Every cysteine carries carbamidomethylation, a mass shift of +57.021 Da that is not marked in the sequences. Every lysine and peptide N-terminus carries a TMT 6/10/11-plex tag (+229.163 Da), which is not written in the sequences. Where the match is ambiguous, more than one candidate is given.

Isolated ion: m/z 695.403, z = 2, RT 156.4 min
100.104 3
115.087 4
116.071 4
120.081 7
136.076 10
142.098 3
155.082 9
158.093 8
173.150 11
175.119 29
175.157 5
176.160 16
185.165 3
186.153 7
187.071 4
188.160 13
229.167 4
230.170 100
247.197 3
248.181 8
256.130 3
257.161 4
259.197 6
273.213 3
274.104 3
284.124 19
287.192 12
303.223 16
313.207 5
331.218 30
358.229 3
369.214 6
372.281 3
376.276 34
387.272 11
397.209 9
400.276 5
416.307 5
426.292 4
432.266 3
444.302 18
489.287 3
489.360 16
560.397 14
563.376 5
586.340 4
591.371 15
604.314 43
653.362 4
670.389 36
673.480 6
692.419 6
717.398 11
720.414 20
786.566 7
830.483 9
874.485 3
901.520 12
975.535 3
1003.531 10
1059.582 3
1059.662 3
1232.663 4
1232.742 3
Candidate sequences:
- TLFEPGEIVR, probability 99%
Molecular formula: C61[13C]4H105N14[15N]O18
Monoisotopic mass: 1388.7867 Da
Explained intensity: 53%
Precursor neutral mass: 1388.791 Da
Order not shown by the fragments: P5-G6, I8-V9
Peak annotations: imm(F) 120.081, y1-NH3 158.093, y1 175.119, whole tag 230.170, y2-NH3 257.161, int(EPG) 284.124, a1 303.223, b1 331.218, y3 387.272, int(PGEI) 397.209, a2 416.307, b2-H2O 426.292, b2 444.302, a3 563.376, b3 591.371, y6-NH3 653.362, y6 670.389, a4 692.419, b4 720.414, b6 874.485, a7 975.535, b7 1003.531, y9 1059.582
Another precursor seems to contribute: TTGDLLALK, charge 2, m/z 695.44; its peaks: y1 376.276, b2 432.266, b3 489.287, y2 489.360, y3 560.397, b4 604.314, y4 673.480, b5 717.398, y5 786.566, b6 830.483, b7 901.520, y8 1059.662

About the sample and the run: The peptides come from proteins digested with trypsin. MS2 spectra: HCD, acquired on Q Exactive HF.